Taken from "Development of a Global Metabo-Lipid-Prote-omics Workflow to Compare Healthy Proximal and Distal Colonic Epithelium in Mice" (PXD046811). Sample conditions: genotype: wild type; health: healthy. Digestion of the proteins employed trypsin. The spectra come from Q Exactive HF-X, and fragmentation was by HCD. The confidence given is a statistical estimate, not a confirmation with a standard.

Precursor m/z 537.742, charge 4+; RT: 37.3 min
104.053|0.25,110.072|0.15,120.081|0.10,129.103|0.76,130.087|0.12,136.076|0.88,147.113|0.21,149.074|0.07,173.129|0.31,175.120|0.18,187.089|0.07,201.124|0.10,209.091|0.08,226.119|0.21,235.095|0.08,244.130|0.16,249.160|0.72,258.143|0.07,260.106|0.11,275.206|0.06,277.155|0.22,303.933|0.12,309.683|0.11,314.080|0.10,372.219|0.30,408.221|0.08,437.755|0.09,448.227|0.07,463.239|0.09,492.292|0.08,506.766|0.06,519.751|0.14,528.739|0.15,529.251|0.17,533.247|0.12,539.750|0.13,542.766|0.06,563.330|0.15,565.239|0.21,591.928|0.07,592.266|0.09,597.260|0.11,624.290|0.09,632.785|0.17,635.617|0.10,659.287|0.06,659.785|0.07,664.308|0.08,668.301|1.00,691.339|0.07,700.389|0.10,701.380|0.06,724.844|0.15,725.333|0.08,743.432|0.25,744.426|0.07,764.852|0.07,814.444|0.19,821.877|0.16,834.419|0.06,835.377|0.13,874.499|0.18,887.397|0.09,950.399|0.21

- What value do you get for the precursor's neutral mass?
  Evaluating 4 × (m/z − 1.00728) gives 2146.939 Da.

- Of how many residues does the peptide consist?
  18 residues.

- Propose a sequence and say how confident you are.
  DKMMNGSHYSYSESRVEK
Estimated confidence: 99%
Not ruled out: none

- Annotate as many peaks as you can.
  imm M 104.053 | imm H 110.072 | y1-H2O 129.103 | y1-NH3 130.087 | imm Y 136.076 | y1 147.113 | b2-H2O 226.119 | b2 244.130 | y2-H2O 258.143 | y5^2 309.683 | prec-H2O^4 533.247 | y9^2 542.766 | y15^3 591.928 | y15^3 M+1 592.266 | y10^2 624.290 | y16^3 635.617 | y13^2 764.852 | y14^2 821.877 | y7 834.419 | y15^2 887.397
Looks chimeric with: YLAADKDGNVTC(+57.02)ER, 3+, precursor 537.92. Ions: y1 175.120 | b2 277.155 | y4 565.239 | y5 664.308 | y7 835.377 | y8 950.399